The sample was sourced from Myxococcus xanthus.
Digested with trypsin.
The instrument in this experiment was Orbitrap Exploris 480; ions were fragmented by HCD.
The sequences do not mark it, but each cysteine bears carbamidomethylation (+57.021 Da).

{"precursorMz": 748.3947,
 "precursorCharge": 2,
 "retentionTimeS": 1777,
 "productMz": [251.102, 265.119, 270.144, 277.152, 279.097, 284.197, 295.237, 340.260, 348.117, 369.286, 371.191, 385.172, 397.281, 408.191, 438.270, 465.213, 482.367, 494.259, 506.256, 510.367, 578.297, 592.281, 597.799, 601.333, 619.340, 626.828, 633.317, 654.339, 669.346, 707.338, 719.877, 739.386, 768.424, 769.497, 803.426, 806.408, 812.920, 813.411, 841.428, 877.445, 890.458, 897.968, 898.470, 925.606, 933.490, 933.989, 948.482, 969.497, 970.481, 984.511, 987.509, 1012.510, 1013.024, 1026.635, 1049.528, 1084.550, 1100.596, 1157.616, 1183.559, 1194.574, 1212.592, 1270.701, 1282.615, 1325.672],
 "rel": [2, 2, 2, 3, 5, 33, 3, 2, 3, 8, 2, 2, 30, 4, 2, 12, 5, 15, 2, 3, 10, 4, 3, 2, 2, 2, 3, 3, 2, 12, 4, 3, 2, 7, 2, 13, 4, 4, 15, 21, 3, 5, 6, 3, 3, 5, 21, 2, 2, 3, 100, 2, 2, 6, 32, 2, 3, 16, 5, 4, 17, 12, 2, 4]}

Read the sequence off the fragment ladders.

A precursor at m/z 748.3947 with charge 2+ means a neutral mass of 1494.775 Da.

y series, read from the C-terminus, starting from water plus a proton (19.018):
y 408.191: +389.173 = an unresolved gap
y 465.213: +57.022 = G
y 578.297: +113.084 = L/I
y 707.338: +129.041 = E
y 806.408: +99.070 = V
y 877.445: +71.037 = A
y 948.482: +71.037 = A
y 1049.528: +101.046 = T
y 1212.592: +163.064 = Y
y 1325.672: +113.080 = L/I
Subtracting the last y ion from MH+: 170.11 = possibly A + V, or G + L/I (order not shown)

From the N-terminus, the b series, with one proton (1.007) as its origin:
b 284.197: +283.190 = an unresolved gap
b 619.340: +335.143 = an unresolved gap

Putting the steps together: <gap 170.11>LYTAAVELG<gap 389.173>. This is not a full sequence. Each L may be isoleucine.

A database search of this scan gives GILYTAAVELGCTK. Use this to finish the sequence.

GI accounts for the 170.11 gap (calc. 170.106).
C[Carbamidomethyl]TK accounts for the 389.173 gap (calc. 389.173).
Total: 1494.775 Da calculated, 1494.775 Da from the precursor.

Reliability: secure
Marked peaks:
- 284.197: b3
- 371.191: internal AAVE
- 408.191: y3
- 465.213: y4
- 578.297: y5
- 597.799: y11-H2O^2+
- 601.333: b6-H2O
- 619.340: b6
- 654.339: y12-H2O^2+
- 707.338: y6
- 719.877: y13^2+
- 739.386: precursor-H2O^2+
- 806.408: y7
- 877.445: y8
- 948.482: y9
- 1049.528: y10
- 1194.574: y11-H2O
- 1212.592: y11
- 1325.672: y12
Further peaks fit a co-eluting peptide: IIIGIPSGITEVER (2+, m/z 748.94): b3 340.260, b4 397.281, b5 510.367, y5 633.317, y7 803.426, y8 890.458, y9 987.509, y10 1100.596, y11 1157.616, y12 1270.701